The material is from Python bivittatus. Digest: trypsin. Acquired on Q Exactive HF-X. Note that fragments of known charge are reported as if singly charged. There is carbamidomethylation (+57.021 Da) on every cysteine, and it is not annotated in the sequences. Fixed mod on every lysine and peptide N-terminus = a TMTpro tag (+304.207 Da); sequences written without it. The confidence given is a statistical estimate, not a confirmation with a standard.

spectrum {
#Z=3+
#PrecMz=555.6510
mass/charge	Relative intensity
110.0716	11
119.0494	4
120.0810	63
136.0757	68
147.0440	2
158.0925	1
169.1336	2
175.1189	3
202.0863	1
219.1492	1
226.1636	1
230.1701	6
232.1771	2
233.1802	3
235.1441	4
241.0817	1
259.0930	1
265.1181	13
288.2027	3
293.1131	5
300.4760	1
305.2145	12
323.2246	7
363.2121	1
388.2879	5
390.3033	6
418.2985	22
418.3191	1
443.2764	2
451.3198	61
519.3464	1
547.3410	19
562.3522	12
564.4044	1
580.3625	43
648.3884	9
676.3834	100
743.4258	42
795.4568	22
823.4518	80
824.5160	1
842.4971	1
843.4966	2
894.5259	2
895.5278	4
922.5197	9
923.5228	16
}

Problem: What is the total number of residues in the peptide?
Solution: Its length is 8 residues.

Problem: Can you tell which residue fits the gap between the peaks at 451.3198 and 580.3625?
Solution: Gap: 129.0427 | Match: glutamate (E) | Residue mass: 129.0426

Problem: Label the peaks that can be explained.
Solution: y1+ +K at 451.32, y1++ at 226.16, y2+ +E at 580.36, y3+ +Y at 743.43, y4+ +V at 842.50, b1+ +I at 418.30, b2+ +E at 547.34, b3+ +E at 676.38, b4+ +F at 823.45, b5+ +V at 922.52, y2-H2O+ at 562.35, y3-H2O++ at 363.21, a1+ at 390.30, a2+ at 519.35, a3+ at 648.39, a4+ at 795.46, a5+ at 894.53, int. EE-H2O at 241.08, int. EE at 259.09, int. YE-CO at 265.12, int. YE at 293.11, imm(F) at 120.08, imm(Y) at 136.08, intact tag at 305.21

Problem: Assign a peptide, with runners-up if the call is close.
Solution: IEEFVYEK - confident, 99%

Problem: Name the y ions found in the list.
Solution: y1, y2, y3 and y4.

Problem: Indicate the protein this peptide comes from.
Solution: Endophilin-B1 (SH3GLB1, A0A9F2QAX2), residues 75 to 82.

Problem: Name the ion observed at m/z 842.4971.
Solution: The ion observed at m/z 842.4971 is y4+. It represents the last 4 residues (VYEK), charge 1+.